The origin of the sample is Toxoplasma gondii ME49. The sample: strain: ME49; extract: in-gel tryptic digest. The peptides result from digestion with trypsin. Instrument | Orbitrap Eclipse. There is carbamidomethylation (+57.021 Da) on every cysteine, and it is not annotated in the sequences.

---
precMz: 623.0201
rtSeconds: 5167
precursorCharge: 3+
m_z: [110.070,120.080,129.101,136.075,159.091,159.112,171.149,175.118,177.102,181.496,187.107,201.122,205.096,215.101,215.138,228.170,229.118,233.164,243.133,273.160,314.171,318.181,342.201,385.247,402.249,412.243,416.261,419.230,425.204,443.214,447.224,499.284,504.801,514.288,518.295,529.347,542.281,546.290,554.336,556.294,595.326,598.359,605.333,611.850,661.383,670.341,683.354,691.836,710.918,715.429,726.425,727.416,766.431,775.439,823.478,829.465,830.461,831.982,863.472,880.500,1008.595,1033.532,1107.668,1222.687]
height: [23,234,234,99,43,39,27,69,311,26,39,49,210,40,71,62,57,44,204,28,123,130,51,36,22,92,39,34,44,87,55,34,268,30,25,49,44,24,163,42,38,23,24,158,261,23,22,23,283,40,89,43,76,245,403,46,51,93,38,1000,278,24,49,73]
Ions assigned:
  175.12 y1
  402.25 y3
  726.43 y6
  823.48 y7
  412.24 y7 2+
  880.50 y8
  1008.60 y9
  504.80 y9 2+
  1107.67 y10
  554.34 y10 2+
  1222.69 y11
  611.85 y11 2+
  661.38 y12 2+
  710.92 y13 2+
  775.44 y14 2+
  831.98 y15 2+
  205.10 b2
  318.18 b3
  447.22 b4
  546.29 b5
  863.47 y8-NH3
  766.43 y14-H2O 2+
  177.10 a2
  419.23 a4
  518.30 a5
  187.11 int. VD-CO
  201.12 int. EV-CO
  215.10 int. VD
  215.14 int. LE-CO
  228.17 int. VK
  229.12 int. EV
  243.13 int. LE
  314.17 int. VVD
  342.20 int. LEV
  443.21 int. EVVD
  120.08 F immonium
Assignment: GFLEVVDVKGPPNLNIR
Certainty: almost certain, 99%
Next best: none close
Precursor error: +1.1 ppm
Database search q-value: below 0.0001
Protein: Uncharacterized protein (TGME49_248740, S8G0I2)
Species: Toxoplasma gondii
Precursor neutral mass: 1866.038 Da